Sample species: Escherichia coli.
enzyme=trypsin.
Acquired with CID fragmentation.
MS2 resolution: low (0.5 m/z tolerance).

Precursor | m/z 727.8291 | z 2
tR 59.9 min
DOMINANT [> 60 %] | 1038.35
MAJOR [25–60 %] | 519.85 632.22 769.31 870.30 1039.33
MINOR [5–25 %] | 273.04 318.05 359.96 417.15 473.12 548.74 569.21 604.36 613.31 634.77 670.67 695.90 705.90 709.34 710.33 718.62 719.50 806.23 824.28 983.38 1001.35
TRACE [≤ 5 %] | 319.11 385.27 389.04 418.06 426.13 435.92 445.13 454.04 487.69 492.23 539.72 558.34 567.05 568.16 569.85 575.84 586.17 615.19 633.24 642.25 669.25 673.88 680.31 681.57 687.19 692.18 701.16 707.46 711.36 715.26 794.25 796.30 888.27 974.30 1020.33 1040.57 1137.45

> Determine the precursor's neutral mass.
1453.644 Da, i.e. (m/z − 1.00728) × 2.

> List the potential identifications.
1) DAMVPM[Oxidation]GGLLC[Carbamidomethyl]M[Oxidation]K [0.99]

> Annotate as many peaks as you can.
{"b3": 318.05, "b4": 417.15, "b4 13C": 418.06, "y3": 454.04, "y9++": 519.85, "y4": 567.05, "y4 13C": 568.16, "y10++": 569.21, "y11++": 634.77, "y12++": 670.67, "y5": 680.31, "prec-H2O++": 718.62, "y7": 794.25, "b9-H2O": 870.30, "b9": 888.27, "b10-H2O": 983.38, "b10": 1001.35, "y9": 1038.35, "y9 13C": 1039.33, "y10": 1137.45}

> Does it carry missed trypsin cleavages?
No.

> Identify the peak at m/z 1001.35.
You are looking at b10 at m/z 1001.35, which corresponds to the first 10 residues (DAMVPMGGLL), charge 1+.